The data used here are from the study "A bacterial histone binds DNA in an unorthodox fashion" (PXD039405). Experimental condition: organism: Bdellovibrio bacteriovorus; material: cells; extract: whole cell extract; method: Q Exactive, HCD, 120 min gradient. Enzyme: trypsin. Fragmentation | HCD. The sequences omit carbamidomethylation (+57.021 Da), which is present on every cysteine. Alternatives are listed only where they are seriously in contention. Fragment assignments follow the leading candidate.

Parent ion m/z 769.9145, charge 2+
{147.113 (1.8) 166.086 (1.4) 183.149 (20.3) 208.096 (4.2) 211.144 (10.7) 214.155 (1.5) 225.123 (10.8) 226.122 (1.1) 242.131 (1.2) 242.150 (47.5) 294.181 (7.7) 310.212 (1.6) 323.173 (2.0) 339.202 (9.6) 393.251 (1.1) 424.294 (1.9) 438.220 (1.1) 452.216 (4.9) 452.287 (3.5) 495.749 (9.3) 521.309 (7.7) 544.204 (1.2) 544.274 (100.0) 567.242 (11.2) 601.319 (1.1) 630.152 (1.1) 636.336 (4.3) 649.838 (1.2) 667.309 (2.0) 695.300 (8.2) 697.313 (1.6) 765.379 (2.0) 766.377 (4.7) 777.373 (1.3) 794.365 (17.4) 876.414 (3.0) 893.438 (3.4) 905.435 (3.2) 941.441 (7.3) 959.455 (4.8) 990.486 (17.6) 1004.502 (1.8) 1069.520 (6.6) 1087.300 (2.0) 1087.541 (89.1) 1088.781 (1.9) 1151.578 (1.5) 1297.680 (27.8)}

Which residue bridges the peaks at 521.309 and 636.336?
gap=115.027; residue=aspartate (D); residue mass=115.027

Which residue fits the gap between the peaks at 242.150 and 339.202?
Here the gap is 97.052, a match for proline (P) with its residue mass of 97.053.

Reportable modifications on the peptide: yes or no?
No, none to report.

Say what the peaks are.
147.113 is y1+, 294.181 is y2+, 393.251 is y3+, 521.309 is y5+, 636.336 is y6+, 765.379 is y7+, 893.438 is y8+, 990.486 is y9+, 495.749 is y9++, 1087.541 is y10+, 544.274 is y10++, 1297.680 is y12+, 242.150 is b2+, 339.202 is b3+, 452.287 is b4+, 876.414 is y8-NH3+, 438.220 is y8-H2O++, 1069.520 is y10-H2O+, 225.123 is b2-NH3+, 214.155 is a2+, 424.294 is a4+, 183.149 is internal-PL-CO, 211.144 is internal-PL, 323.173 is internal-PPQ, 452.216 is internal-PPQE, 567.242 is internal-PPQED

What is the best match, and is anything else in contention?
IQPLPPQEDGAVFK (99%)

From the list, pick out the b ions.
b2, b3 and b4.